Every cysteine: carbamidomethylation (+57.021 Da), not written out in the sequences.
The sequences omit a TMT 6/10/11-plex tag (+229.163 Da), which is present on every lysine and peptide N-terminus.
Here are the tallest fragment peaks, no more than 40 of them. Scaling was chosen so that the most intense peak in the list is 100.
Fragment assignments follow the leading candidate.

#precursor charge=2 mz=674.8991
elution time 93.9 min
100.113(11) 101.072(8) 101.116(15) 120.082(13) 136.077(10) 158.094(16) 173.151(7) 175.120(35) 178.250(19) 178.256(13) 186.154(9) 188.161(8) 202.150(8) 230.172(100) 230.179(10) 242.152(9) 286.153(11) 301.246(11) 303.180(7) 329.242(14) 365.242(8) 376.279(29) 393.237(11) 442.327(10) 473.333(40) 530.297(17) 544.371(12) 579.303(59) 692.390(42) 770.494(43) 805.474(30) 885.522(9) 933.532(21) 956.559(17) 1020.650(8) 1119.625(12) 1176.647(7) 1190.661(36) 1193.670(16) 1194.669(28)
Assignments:
101.072	imm Q
136.077	imm Y
158.094	y1-NH3
175.120	y1
230.172	intact tag
242.152	int(LQ)
286.153	y3-NH3
303.180	y3
365.242	a1
393.237	b1
579.303	b3
692.390	b4
770.494	y7
805.474	b5
885.522	y8
933.532	b6
956.559	y9
Possible identities:
#1 YADILQIGAR, probability 0.99
Molecular formula: C58[13C]4H102N15[15N]O17
Calculated monoisotopic mass: 1347.7713 Da
Precursor mass error: +9.1 ppm
Intensity explained: 55%
Bond coverage: 8 of 9
Organism: Desulfitobacterium hafniense
Observed mass: 1347.784 Da
Peptide ends: one end was not made by the enzyme
Stretches of unproven order: G8-A9

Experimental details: The sample originates from Desulfitobacterium hafniense DCB-2. Recorded for this sample: strain: DCB-2; material: cells; extract: OFF-Gel peptide fraction; fraction: 07. Cleavage enzyme: trypsin. Fragmentation: HCD; instrument: Orbitrap Fusion Lumos.